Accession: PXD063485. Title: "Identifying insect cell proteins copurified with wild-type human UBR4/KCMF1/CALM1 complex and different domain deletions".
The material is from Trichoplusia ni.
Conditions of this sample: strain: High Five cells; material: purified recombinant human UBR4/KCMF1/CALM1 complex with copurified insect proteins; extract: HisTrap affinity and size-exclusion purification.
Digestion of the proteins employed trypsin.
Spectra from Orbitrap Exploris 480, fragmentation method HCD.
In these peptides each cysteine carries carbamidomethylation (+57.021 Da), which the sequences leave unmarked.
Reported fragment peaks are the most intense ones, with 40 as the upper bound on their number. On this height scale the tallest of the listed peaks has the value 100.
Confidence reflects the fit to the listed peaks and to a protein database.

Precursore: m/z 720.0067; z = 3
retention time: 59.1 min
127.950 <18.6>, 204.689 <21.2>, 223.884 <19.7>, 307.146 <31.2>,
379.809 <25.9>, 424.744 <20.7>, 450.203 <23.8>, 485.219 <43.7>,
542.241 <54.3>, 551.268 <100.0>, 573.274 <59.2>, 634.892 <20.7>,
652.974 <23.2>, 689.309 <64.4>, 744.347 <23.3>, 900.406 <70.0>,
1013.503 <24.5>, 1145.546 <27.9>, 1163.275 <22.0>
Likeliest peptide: [Acetyl]-SAFHGFPNLPGPDEVPFCK [highly likely, 90%]
Mods: acetylation on the N-terminus
Formula: C100H140N24O28S
Precursor error: -0.3 ppm
Matched intensity: 68%
From protein: Aladin-like (LOC113499421, A0A7E5W4V7)
Position in protein: 2-20
Taxon: Trichoplusia ni
Measured neutral mass: 2156.998 Da
Order not fixed by the main ion series: S1-H4, P7-N8, P10-V15, P16-F17, C18-K19
Peak labels:
127.950 <18.6> = n/a, 204.689 <21.2> = n/a, 223.884 <19.7> = n/a, 307.146 <31.2> = y2,
379.809 <25.9> = n/a, 424.744 <20.7> = n/a, 450.203 <23.8> = n/a, 485.219 <43.7> = b4,
542.241 <54.3> = b5, 551.268 <100.0> = y4, 573.274 <59.2> = y10++, 634.892 <20.7> = n/a,
652.974 <23.2> = n/a, 689.309 <64.4> = b6, 744.347 <23.3> = n/a, 900.406 <70.0> = b8,
1013.503 <24.5> = b9, 1145.546 <27.9> = y10, 1163.275 <22.0> = n/a